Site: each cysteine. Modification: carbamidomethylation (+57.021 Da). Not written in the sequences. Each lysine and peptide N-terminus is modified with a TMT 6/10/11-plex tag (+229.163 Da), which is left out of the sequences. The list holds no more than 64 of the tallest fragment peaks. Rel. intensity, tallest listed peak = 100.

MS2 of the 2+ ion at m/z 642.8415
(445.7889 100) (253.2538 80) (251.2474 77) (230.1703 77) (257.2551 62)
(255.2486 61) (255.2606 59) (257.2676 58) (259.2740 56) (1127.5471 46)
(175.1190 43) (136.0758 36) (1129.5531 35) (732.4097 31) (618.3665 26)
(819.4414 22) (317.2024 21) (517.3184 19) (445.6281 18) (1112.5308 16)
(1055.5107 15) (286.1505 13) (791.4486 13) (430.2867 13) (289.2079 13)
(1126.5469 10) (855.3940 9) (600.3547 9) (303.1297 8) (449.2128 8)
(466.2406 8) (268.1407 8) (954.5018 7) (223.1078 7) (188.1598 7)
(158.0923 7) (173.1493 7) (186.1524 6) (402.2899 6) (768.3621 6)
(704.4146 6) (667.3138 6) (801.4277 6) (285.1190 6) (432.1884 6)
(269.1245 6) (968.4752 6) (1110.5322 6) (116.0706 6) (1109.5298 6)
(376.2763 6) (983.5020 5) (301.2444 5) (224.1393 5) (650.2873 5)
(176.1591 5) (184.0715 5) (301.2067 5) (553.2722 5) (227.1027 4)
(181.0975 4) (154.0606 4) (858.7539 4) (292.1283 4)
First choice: SLSTNSYQR
Assignment confidence: low
Competing matches: SISTNSYQR [low]
The sequence fits with Ile and with Leu.
Precursor neutral mass: 1283.668 Da
Ion assignments, taking the likeliest candidate:
* 136.0758 = Y immonium
* 158.0923 = y1-NH3+
* 175.1190 = y1+
* 230.1703 = whole tag
* 285.1190 = STN-H2O internal
* 286.1505 = y2-NH3+
* 289.2079 = a1+
* 303.1297 = STN internal
* 317.2024 = b1+
* 402.2899 = a2+
* 430.2867 = b2+
* 449.2128 = y3-NH3+
* 466.2406 = y3+
* 517.3184 = b3+
* 553.2722 = y4+
* 600.3547 = b4-H2O+
* 618.3665 = b4+
* 650.2873 = y5-NH3+
* 667.3138 = y5+
* 704.4146 = a5+
* 732.4097 = b5+
* 768.3621 = y6+
* 791.4486 = a6+
* 801.4277 = b6-H2O+
* 819.4414 = b6+
* 855.3940 = y7+
* 968.4752 = y8+

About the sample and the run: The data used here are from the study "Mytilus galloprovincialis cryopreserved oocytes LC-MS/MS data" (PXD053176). The biological material was derived from Mytilus galloprovincialis. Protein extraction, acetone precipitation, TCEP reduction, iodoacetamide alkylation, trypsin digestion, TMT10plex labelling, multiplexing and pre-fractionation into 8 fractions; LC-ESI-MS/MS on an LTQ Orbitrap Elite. Experimental condition: material: oocytes; multiplexed conditions: seawater control, DMSO 1.5 M, ethylene glycol 1.5 M, each cryoprotectant with flash freezing or monitored slow freezing; fraction: 4. The sample was digested using trypsin. Acquired on LTQ Orbitrap Elite.